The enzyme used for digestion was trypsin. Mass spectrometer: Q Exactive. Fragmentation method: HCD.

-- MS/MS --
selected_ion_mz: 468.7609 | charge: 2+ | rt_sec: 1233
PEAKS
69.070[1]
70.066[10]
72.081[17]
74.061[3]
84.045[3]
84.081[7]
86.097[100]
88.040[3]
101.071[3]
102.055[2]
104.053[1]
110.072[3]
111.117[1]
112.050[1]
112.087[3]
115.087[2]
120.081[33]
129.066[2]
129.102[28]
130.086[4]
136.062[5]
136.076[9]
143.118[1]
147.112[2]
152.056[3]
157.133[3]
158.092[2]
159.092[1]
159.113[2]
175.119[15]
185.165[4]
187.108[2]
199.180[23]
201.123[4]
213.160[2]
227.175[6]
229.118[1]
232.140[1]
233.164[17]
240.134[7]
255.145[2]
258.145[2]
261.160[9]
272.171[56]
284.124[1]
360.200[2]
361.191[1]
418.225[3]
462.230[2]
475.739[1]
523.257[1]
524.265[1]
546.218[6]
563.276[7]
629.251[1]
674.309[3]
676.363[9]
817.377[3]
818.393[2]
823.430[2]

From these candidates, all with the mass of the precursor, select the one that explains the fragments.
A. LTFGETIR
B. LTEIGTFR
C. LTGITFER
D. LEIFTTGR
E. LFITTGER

LFITTGER, option E.

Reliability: 0.99
Annotated peaks: 175.119 y1 | 462.230 y4 | 563.276 y5 | 676.363 y6 | 823.430 y7 | 261.160 b2 | 158.092 y1-NH3 | 233.164 a2 | 74.061 immonium T | 84.045 immonium E-H2O | 86.097 immonium L/I | 102.055 immonium E | 112.087 immonium R-NH3 | 120.081 immonium F